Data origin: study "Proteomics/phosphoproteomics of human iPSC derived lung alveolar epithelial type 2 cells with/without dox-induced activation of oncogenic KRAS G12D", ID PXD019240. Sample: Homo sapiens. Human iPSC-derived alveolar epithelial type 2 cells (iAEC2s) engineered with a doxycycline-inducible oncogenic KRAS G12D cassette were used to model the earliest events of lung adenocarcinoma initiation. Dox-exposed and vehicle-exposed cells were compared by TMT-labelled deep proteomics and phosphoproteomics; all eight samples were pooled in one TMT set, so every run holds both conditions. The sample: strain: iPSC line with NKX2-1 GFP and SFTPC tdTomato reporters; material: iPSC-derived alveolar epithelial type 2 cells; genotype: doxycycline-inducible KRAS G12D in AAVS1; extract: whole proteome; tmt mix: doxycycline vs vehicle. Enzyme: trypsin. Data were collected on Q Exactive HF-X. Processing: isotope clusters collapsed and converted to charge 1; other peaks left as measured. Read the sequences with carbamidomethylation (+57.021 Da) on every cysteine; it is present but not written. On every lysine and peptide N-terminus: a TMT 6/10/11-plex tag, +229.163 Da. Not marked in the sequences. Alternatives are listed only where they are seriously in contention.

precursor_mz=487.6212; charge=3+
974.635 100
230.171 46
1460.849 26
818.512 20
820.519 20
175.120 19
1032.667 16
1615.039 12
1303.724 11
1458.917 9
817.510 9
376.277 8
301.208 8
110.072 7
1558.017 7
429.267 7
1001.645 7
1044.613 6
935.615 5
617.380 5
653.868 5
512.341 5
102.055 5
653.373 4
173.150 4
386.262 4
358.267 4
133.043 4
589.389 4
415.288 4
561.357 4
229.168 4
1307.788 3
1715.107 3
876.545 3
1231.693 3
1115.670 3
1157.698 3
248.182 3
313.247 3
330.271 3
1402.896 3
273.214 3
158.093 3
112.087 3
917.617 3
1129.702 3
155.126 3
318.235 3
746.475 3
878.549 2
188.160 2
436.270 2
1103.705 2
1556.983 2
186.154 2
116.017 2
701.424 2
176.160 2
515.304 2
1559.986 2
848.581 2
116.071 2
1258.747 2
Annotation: 102.055 imm E; 112.087 imm R-NH3; 158.093 y1-NH3; 175.120 y1; 230.171 cleaved tag; 273.214 a1; 301.208 b1; 1044.613 b5; 1129.702 a6; 1157.698 b6; 1460.849 p
Top hit: AEQEKLER (prob. 90%)
PTMs: only the fixed ones | Theoretical neutral mass: 1459.8400 Da | Backbone bonds with an ion: 4 of 7 | From protein: Protein diaphanous homolog 2 (DIAPH2, O60879) | Residues: 1029-1036